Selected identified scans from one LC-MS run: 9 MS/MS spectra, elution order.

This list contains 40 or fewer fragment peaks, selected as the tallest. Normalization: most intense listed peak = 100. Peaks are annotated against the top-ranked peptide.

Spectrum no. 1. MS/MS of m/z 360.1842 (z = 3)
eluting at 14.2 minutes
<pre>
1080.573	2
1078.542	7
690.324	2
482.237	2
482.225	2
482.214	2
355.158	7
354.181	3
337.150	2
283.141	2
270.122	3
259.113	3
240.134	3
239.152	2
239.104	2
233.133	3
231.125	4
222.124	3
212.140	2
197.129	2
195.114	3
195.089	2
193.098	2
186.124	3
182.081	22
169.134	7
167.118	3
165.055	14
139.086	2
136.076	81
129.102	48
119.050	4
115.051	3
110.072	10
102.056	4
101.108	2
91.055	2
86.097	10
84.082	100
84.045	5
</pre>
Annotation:
y1 +Y: 182.081
y2 +G: 239.104
y6: 690.324
b3++ +KM[Oxidation]I: 195.114
y6-NH3++: 337.150
b2-CH4SO: 212.140
b2-NH3: 259.113
a1: 101.108
parent-H2O+++: 354.181
parent: 1078.542
imm E-H2O: 84.045
imm K-NH3: 84.082
imm L/I: 86.097
imm E: 102.056
imm H: 110.072
imm Y: 136.076
Top hit: KM[Oxidation]IEKHGGY - 0.90
Chemical formula: C47H75N13O14S; Error: +2.8 ppm; Share of listed intensity explained: 68%; Bond coverage: 3 of 8; Neutral mass: 1077.531 Da

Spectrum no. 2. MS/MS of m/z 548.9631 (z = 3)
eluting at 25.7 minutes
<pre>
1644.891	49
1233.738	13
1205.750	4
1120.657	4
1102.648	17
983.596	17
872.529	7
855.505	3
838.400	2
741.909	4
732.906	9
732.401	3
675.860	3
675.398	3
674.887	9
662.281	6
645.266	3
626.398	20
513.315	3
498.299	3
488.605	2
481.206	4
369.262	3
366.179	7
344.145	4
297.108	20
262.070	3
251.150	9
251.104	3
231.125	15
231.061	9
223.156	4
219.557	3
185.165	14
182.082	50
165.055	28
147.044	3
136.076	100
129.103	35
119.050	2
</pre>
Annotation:
y1 +Y: 182.082
y2 +D: 297.108
y5 +HLD: 662.281
b3 +IVR: 369.262
b4 +E: 498.299
b5 +K: 626.398
b7 +TQ: 855.505
b8 +K: 983.596
b9 +H: 1120.657
b10 +L: 1233.738
b11++ +D: 674.887
b12++ +D: 732.401
b9-H2O: 1102.648
a2: 185.165
a10: 1205.750
int HL-CO: 223.156
int DD: 231.061
int HL: 251.150
int LDD: 344.145
int HLD: 366.179
int HLDD: 481.206
int VREK: 513.315
imm Y: 136.076
Top hit: IVREKTQKHLDDY - 0.99
Chemical formula: C72H117N21O23; Error: +2.6 ppm; Share of listed intensity explained: 65%; Bond coverage: 9 of 12; Neutral mass: 1643.867 Da

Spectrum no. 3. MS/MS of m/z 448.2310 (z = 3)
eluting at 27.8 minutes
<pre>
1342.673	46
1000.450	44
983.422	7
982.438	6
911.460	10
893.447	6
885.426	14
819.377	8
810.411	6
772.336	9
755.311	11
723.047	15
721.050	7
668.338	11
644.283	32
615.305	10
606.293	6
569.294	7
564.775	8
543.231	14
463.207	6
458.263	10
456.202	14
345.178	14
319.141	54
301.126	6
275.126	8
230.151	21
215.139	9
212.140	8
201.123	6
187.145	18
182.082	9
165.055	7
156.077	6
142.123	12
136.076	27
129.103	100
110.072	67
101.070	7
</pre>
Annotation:
y1 +Y: 182.082
y2 +H: 319.141
y3 +H: 456.202
y4 +S: 543.231
y5 +T: 644.283
y6 +Q: 772.336
y7 +L: 885.426
y8 +D: 1000.450
y9++ +K: 564.775
y10++ +T: 615.305
b2 +IT: 215.139
b4 +KD: 458.263
y6-NH3: 755.311
y8-H2O: 982.438
y8-NH3: 983.422
y10-H2O++: 606.293
a2: 187.145
parent: 1342.673
int TK-H2O: 212.140
int TK: 230.151
int HH: 275.126
int TKD: 345.178
int TSHH: 463.207
imm Q: 101.070
imm H: 110.072
imm Y: 136.076
Top hit: ITKDLQTSHHY - 0.99
Chemical formula: C59H91N17O19; Error: +2.6 ppm; Share of listed intensity explained: 70%; Bond coverage: 10 of 10; Neutral mass: 1341.671 Da

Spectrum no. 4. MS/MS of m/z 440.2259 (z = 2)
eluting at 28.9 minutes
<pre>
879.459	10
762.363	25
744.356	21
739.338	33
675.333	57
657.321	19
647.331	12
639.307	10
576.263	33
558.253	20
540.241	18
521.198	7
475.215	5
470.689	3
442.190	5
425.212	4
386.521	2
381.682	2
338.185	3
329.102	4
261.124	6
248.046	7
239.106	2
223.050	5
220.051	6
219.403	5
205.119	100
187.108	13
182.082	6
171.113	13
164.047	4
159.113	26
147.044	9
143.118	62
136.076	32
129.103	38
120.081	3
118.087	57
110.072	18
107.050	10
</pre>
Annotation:
y1 +V: 118.087
y2 +S: 205.119
b5: 475.215
b6 +T: 576.263
b7 +V: 675.333
b8 +S: 762.363
b8++: 381.682
y2-H2O: 187.108
b6-H2O: 558.253
b7-H2O: 657.321
b8-H2O: 744.356
Top hit: KSDGSTVSV - 0.99
Chemical formula: C35H62N10O16; Error: +3.1 ppm; Share of listed intensity explained: 49%; Bond coverage: 4 of 8; Neutral mass: 878.437 Da

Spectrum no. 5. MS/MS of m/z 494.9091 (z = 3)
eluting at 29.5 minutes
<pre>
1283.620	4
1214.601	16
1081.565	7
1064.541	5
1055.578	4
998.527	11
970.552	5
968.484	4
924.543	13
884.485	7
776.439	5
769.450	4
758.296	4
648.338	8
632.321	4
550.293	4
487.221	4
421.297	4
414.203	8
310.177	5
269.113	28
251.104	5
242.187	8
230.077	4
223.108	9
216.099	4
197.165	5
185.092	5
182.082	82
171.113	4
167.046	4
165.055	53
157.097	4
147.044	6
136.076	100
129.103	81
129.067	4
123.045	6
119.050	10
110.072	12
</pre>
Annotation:
y1 +Y: 182.082
y2 +S: 269.113
b2 +KL: 242.187
b7: 769.450
b8 +D: 884.485
b9 +N: 998.527
b10++ +T: 550.293
b11 +D: 1214.601
y2-H2O: 251.104
b10-H2O: 1081.565
b12-H2O: 1283.620
int SP-CO: 157.097
int SP: 185.092
int SQ: 216.099
int DN: 230.077
imm Y: 136.076
Top hit: KLKSPSQDNTDSY - 0.99
Chemical formula: C62H99N17O25; Error: +3.8 ppm; Share of listed intensity explained: 52%; Bond coverage: 7 of 12; Neutral mass: 1481.705 Da

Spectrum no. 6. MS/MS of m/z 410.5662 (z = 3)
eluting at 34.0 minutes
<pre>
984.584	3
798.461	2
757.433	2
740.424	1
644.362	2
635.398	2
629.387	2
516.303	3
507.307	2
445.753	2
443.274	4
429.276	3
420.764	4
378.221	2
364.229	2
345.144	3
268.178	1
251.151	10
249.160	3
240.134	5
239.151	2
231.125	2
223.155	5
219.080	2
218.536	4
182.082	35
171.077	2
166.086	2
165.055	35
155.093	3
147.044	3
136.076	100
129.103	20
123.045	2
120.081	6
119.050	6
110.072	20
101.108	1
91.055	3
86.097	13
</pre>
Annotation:
y1 +Y: 182.082
y2 +Y: 345.144
b5: 635.398
b7++ +HL: 443.274
b2-H2O: 239.151
b2-NH3: 240.134
b6-NH3++: 378.221
b8-NH3++: 516.303
a1: 101.108
int HL-CO: 223.155
int HL: 251.151
int QKHL: 507.307
imm L/I: 86.097
imm H: 110.072
imm Y: 136.076
Top hit: KQKHLHLYY - 0.90
Chemical formula: C59H88N16O13; Error: +4.1 ppm; Share of listed intensity explained: 64%; Bond coverage: 3 of 8; Neutral mass: 1228.677 Da

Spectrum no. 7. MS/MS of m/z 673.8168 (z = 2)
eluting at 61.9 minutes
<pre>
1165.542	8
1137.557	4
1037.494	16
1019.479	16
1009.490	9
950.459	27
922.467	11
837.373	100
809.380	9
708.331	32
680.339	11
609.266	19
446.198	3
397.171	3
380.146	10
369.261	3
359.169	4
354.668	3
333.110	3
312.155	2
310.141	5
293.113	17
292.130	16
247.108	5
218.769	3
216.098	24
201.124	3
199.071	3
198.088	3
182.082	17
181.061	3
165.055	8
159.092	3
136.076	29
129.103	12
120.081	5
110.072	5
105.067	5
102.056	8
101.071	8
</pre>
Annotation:
y1 +Y: 182.082
y2 +Q: 310.141
y3 +S: 397.171
b3 +RSD: 359.169
b4 +S: 446.198
b5 +Y: 609.266
b6 +V: 708.331
b6++: 354.668
b7 +E: 837.373
b8 +L: 950.459
b9 +S: 1037.494
b10 +Q: 1165.542
y2-H2O: 292.130
y2-NH3: 293.113
y3-NH3: 380.146
b9-H2O: 1019.479
a6: 680.339
a7: 809.380
a8: 922.467
a9: 1009.490
a10: 1137.557
int SQ-H2O: 198.088
int LS: 201.124
int SQ: 216.098
imm Q: 101.071
imm E: 102.056
imm Y: 136.076
Top hit: RSDSYVELSQY - 0.99
Chemical formula: C58H87N15O22; Error: +3.0 ppm; Share of listed intensity explained: 87%; Bond coverage: 8 of 10; Neutral mass: 1345.619 Da

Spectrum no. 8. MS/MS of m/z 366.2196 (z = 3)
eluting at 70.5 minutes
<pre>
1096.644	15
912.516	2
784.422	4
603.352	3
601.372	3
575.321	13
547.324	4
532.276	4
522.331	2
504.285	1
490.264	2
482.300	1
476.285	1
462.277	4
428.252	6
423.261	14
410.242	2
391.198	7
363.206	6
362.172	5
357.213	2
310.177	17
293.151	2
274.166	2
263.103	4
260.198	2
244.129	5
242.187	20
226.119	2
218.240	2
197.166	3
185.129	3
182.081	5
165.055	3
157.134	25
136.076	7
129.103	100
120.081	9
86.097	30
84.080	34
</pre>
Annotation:
y1 +Y: 182.081
y2 +K: 310.177
y3 +L: 423.261
y4 +V: 522.331
y6 +DF: 784.422
y7 +K: 912.516
b2 +AI: 185.129
b4 +KD: 428.252
b5 +F: 575.321
y2-NH3: 293.151
b4-H2O: 410.242
a2: 157.134
a5: 547.324
parent: 1096.644
int IKD: 357.213
int DFV: 362.172
int KDF: 391.198
int KDFV: 490.264
int IKDF: 504.285
imm K-NH3: 84.080
imm L/I: 86.097
imm F: 120.081
imm Y: 136.076
Top hit: AIKDFVLKY - 0.99
Chemical formula: C54H85N11O13; Error: +3.8 ppm; Share of listed intensity explained: 56%; Bond coverage: 7 of 8; Neutral mass: 1095.637 Da

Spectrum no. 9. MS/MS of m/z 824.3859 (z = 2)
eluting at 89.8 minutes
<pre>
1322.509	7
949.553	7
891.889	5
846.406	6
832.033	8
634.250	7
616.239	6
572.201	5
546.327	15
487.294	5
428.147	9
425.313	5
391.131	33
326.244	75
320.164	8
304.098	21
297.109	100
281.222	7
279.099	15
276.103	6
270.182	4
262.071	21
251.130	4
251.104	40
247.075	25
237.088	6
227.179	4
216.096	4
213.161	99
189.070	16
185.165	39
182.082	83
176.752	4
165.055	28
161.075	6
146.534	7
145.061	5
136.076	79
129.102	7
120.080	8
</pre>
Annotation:
y1 +Y: 182.082
y2 +D: 297.109
y3 +M: 428.147
y5 +SG: 572.201
y13: 1322.509
b2 +VL: 213.161
b3 +L: 326.244
b4 +V: 425.313
y2-H2O: 279.099
a2: 185.165
int SG: 145.061
int GM-CO: 161.075
int GM: 189.070
int ASG: 216.096
int MD: 247.075
int LVG: 270.182
int SGM: 276.103
int GMD: 304.098
int VGY: 320.164
int SGMD: 391.131
imm Y: 136.076
Top hit: VLLVGYGTDSASGMDY - 0.90
Chemical formula: C72H110N16O26S; Error: +4.5 ppm; Share of listed intensity explained: 77%; Bond coverage: 7 of 15; Neutral mass: 1646.757 Da

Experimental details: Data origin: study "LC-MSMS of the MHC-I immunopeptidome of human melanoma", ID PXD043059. The specimen is from Homo sapiens. Recorded for this sample: extract: MHC class I immunoprecipitated peptides. These are peptides measured without any protease digest. Instrument used: orbitrap.